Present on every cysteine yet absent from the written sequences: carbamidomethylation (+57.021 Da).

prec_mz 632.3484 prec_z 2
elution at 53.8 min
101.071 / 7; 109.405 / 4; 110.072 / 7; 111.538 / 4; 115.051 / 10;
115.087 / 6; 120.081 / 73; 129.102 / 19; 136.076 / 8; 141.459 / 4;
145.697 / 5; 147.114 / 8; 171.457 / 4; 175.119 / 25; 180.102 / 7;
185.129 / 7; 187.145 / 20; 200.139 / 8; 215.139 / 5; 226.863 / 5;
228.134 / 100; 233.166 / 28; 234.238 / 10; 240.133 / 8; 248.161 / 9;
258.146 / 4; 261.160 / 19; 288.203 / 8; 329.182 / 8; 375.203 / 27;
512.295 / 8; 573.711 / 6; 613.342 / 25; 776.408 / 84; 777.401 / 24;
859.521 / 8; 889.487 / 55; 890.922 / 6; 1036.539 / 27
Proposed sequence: [+43.0058]-ALFLYTSHLR
Chance of being right: 99%
Modified residues: carbamylation on the N-terminus
Formula: C59H90N16O15
Theoretical neutral mass: 1262.6772 Da
Protein match: Antiviral innate immune response receptor RIG-I (RIGI, O95786)
Residues: 537-546
Species: Homo sapiens
Order not shown by the fragments: S7-H8
Explained peaks:
ion	m/z
imm. H	110.072
b_1	115.051
imm. F	120.081
imm. Y	136.076
y_1	175.119
a_2	200.139
b_2	228.134
int(LF-CO)	233.166
int(LF)	261.160
y_2	288.203
b_3	375.203
y_4	512.295
y_5	613.342
y_6	776.408
y_7	889.487

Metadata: The sample was taken from Homo sapiens. Protein digestion was performed with trypsin. Acquired with HCD fragmentation.